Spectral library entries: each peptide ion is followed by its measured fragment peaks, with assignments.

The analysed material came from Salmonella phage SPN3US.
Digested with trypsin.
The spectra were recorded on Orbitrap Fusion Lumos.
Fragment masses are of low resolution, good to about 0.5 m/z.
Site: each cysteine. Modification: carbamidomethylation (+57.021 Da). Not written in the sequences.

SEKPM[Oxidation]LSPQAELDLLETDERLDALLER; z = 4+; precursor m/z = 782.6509
• (129.09 412)
• (175.14 130) <y1>
• (201.19 139)
• (217.12 138) <b2>
• (226.24 387)
• (358.31 143)
• (381.48 201)
• (395.31 140) <b7²⁺>
• (426.27 152)
• (445.31 170)
• (452.06 121)
• (486.58 121)
• (507.76 215) <b9²⁺>
• (534.44 149)
• (543.29 262) <b10²⁺>
• (543.99 121)
• (557.88 311) <y9²⁺>
• (573.16 137)
• (601.40 231) <y5>
• (607.74 166) <b11²⁺>
• (608.47 133)
• (615.36 131) <y10²⁺>
• (666.16 232) <y11²⁺>
• (702.37 121) <b6>
• (725.39 133)
• (730.56 854) <y12²⁺>
• (774.34 122)
• (787.00 940) <y13²⁺>
• (787.84 161)
• (789.46 396) <b7>
• (843.54 575) <y14²⁺>
• (900.95 972) <y15²⁺>
• (901.68 840)
• (957.79 1000) <y16²⁺>
• (958.85 145)
• (1013.78 144)
• (1014.57 136)
• (1022.25 472) <y17²⁺>
• (1057.78 674) <y18²⁺>
• (1170.29 175) <y20²⁺>
Estimated probability: 99%